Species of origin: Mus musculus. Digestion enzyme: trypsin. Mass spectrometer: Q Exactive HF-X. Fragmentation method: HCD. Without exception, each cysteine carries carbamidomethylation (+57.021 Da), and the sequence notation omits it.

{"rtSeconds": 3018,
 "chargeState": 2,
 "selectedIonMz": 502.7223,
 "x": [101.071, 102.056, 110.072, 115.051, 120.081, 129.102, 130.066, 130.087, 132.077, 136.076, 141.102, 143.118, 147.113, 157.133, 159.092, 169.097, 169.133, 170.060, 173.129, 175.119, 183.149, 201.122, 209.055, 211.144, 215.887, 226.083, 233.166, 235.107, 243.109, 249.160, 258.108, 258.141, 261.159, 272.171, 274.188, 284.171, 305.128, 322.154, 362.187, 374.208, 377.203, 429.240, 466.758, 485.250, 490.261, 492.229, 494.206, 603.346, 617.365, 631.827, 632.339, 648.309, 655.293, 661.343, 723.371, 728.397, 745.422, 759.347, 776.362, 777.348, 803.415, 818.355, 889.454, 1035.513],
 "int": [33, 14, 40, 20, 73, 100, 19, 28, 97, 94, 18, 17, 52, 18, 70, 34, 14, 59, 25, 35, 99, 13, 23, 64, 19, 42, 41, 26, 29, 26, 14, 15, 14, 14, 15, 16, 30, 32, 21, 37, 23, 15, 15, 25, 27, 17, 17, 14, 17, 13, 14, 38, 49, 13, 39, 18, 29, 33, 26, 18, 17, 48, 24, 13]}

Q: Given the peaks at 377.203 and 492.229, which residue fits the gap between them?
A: Here the gap is 115.026, a match for aspartate (D) with its residue mass of 115.027.

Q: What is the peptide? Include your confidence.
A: WYYDTEK [confident]

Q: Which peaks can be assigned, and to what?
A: 102.06 (imm. E), 129.10 (y1-H2O), 130.09 (y1-NH3), 136.08 (imm. Y), 147.11 (y1), 159.09 (imm. W), 322.15 (a2), 377.20 (y3), 492.23 (y4), 494.21 (parent-NH3++), 655.29 (y5), 818.36 (y6)

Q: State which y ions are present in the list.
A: y1, y3, y4, y5 and y6.

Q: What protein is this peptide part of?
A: Kunitz-type protease inhibitor 2 (Spint2, Q9WU03), residues 149 to 155.

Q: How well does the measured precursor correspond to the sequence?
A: Compared with the calculated m/z (502.7216), the error amounts to +1.3 ppm.